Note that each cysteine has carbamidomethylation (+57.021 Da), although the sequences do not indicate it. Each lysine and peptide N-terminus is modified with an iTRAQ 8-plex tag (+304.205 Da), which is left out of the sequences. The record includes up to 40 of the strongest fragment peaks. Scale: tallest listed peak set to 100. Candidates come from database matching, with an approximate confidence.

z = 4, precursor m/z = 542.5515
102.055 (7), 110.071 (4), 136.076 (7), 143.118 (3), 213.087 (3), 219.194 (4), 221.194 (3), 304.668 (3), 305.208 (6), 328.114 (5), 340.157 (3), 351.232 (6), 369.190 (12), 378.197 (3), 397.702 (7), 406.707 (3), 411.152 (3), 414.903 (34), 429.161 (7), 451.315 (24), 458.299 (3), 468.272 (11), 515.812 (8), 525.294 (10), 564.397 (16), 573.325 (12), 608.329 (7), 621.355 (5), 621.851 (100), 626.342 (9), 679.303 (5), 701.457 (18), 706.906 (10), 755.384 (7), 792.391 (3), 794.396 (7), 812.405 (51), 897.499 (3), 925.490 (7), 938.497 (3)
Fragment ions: 451.315 (y1); 564.397 (y2); 701.457 (y3); 351.232 (y3++); 458.299 (y5++); 515.812 (y6++); 573.325 (y7++); 621.851 (y8++); 414.903 (y8+++); 706.906 (y10++); 468.272 (b1); 525.294 (b2); 626.342 (b3); 755.384 (b4); 812.405 (b5); 925.490 (b6); 608.329 (b3-H2O); 794.396 (b5-H2O); 897.499 (a6); 213.087 (internal PD); 328.114 (internal PDD); 429.161 (internal PDDT); 679.303 (internal PDDTIH); 102.055 (imm. E); 110.071 (imm. H); 136.076 (imm. Y)
Match: YGTEGLPDDTIHLK
Probability correct: 99%
Also possible: -
Modified residues: only the fixed ones
Monoisotopic mass: 2166.1782 Da
Precursor mass error: -0.6 ppm
Share of listed intensity explained: 86%
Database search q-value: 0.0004
Organism: Phaeodactylum tricornutum
Precursor neutral mass: 2166.177 Da
Order taken from the database: T10-I11

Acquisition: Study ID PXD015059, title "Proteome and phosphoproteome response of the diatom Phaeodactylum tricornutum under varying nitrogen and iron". The material is from Phaeodactylum tricornutum. Recorded for this sample: material: cells. Protein cleavage by trypsin. These spectra were measured on LTQ Orbitrap Velos.